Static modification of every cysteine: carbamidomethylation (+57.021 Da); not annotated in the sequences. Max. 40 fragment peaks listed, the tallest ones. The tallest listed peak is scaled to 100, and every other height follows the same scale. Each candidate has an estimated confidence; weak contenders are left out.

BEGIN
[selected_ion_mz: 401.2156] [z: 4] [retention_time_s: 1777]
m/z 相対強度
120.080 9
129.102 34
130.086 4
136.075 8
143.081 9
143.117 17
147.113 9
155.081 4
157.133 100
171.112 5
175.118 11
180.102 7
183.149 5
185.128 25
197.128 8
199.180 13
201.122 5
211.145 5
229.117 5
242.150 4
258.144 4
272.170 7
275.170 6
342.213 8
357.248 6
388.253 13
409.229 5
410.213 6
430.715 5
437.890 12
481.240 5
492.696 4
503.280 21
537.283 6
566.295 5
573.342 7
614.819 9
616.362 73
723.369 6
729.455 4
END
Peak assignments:
175.12  y1
272.17  y2
409.23  y3
537.28  y4
723.37  y5
430.72  y6^2
481.24  y7^2
566.30  y9^2
614.82  y10^2
410.21  y10^3
199.18  a2
Proposed peptide: LIM(+15.99)PGITHWQHPR
Confidence: very high, 99%
Close rivals: none in contention
Modified residues: oxidation on M3
Elemental formula: C73H112N22O17S
Mass error: +2.3 ppm
Bonds covered: 9 of 12
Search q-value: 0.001
Protein: Tyrosine decarboxylase (tdc-1, Q95ZS2)
Protein's organism: Caenorhabditis elegans
Residues the ladder does not order: L1-M3, G5-I6

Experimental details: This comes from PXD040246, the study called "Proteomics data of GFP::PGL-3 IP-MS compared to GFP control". Sample origin: Caenorhabditis elegans. Peptides were generated by digestion with trypsin. Acquired on Orbitrap Exploris 480 with HCD.